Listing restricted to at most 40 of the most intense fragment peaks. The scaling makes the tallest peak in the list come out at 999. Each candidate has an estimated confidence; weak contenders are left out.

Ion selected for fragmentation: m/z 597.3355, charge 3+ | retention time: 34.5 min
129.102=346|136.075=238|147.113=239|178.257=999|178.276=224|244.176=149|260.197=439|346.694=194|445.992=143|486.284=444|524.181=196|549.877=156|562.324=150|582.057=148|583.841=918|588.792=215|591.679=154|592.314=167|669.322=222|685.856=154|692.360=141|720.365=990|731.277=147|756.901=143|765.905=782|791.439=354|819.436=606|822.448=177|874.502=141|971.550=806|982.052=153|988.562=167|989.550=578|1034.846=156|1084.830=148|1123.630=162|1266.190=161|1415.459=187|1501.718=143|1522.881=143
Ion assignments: 147.113 (y1) | 260.197 (y2) | 874.502 (y7) | 971.550 (y8) | 486.284 (y8++) | 720.365 (b6) | 819.436 (b7) | 765.905 (b13++) | 822.448 (b14++) | 129.102 (y1-H2O) | 756.901 (b13-H2O++) | 791.439 (a7) | 136.075 (immonium Y)
Proposed peptides:
#1 SLREAYVPSKQRDLK [0.90]
Modifications: none
Chemical formula: C78H132N24O24
Calculated mass: 1788.9846 Da
Organism: Homo sapiens
Precursor neutral mass: 1788.985 Da
Order not shown by the fragments: S1-Y6, S9-D13

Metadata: The origin of the sample is Homo sapiens. The sample: clinical group: acute myeloid leukemia; extract: HLA-bound peptides (immunoprecipitation). Was there a digestion step? No, the peptides were measured without protease treatment. Dissociation method: HCD.